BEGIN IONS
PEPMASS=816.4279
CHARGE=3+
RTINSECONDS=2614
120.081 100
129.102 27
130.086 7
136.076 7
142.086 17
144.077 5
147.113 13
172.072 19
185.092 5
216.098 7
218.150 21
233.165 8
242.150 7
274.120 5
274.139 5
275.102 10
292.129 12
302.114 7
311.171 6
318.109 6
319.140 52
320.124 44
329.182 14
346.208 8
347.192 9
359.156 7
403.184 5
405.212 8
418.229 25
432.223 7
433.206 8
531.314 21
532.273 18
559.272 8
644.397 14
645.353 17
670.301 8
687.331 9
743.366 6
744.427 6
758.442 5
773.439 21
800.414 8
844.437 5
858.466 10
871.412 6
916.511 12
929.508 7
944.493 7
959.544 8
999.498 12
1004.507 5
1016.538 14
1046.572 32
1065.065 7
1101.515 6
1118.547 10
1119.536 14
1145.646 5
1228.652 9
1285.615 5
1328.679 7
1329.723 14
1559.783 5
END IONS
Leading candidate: NGFIQSLKDDPSVSK(cm)EILAEAK (75%)
Measured neutral mass: 2446.262 Da
Assignments: y1 = 147.113 | y2 = 218.150 | y3 = 347.192 | y4 = 418.229 | y5 = 531.314 | y6 = 644.397 | y7 = 773.439 | y8 = 959.544 | y9 = 1046.572 | y10 = 1145.646 | y12 = 1329.723 | y14 = 1559.783 | y15^2+ = 844.437 | y17^2+ = 944.493 | y19^2+ = 1065.065 | b2 = 172.072 | b3 = 319.140 | b4 = 432.223 | b10 = 1118.547 | y1-H2O = 129.102 | y1-NH3 = 130.086 | y3-H2O = 329.182 | b3-NH3 = 302.114 | b7-NH3 = 743.366 | b10-NH3 = 1101.515 | b12-NH3 = 1285.615 | a2 = 144.077 | internal PS = 185.092 | internal QS = 216.098 | internal IQ = 242.150 | internal SK(cm) = 274.139 | internal KDD = 359.156 | internal SK(cm)E = 403.184 | immonium F = 120.081

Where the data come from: Organisms in this study: Caenorhabditis elegans and Homo sapiens. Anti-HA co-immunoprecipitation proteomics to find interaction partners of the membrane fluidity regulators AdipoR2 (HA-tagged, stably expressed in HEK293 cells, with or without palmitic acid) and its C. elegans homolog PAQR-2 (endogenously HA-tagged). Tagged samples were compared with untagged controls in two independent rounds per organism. Sample details: strain: HEK293; material: cells; extract: anti-HA immunoprecipitate; method: Q Exactive HF, HCD. The digest was prepared with trypsin. Ions fragmented via HCD.